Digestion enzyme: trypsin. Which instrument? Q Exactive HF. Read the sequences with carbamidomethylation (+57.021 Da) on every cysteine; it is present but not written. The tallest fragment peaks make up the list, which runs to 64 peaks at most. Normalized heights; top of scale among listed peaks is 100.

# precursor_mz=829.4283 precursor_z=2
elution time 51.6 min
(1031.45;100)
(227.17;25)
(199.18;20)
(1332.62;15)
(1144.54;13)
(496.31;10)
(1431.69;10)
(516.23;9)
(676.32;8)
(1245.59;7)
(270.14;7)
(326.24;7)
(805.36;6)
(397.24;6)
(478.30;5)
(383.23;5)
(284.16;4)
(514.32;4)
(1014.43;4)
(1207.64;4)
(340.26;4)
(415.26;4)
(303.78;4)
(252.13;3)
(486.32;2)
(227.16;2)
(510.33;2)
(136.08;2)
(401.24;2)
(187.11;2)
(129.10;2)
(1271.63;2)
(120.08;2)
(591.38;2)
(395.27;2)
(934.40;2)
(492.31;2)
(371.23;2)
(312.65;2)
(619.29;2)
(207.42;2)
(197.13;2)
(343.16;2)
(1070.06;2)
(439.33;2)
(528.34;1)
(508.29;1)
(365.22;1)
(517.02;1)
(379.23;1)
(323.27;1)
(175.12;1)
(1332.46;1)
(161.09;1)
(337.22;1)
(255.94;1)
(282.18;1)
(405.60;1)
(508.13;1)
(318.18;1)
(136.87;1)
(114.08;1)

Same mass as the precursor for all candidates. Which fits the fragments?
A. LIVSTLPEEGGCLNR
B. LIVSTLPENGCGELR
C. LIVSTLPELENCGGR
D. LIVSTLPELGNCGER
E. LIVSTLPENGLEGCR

Chosen: A (LIVSTLPEEGGCLNR). Matches (b and y ions) = 14 for A, 12 for B, 12 for C, 12 for D and 12 for E.

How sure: 0.90
Peak assignments:
- 175.12: y1
- 187.11: int(VS)
- 199.18: a2
- 227.17: b2
- 326.24: b3
- 395.27: b4-H2O
- 401.24: int(IVST)
- 486.32: a5
- 496.31: b5-H2O
- 514.32: b5
- 516.23: y9²⁺
- 619.29: y5
- 676.32: y6
- 805.36: y7
- 934.40: y8
- 1014.43: y9-NH3
- 1031.45: y9
- 1144.54: y10
- 1245.59: y11
- 1332.62: y12
- 1431.69: y13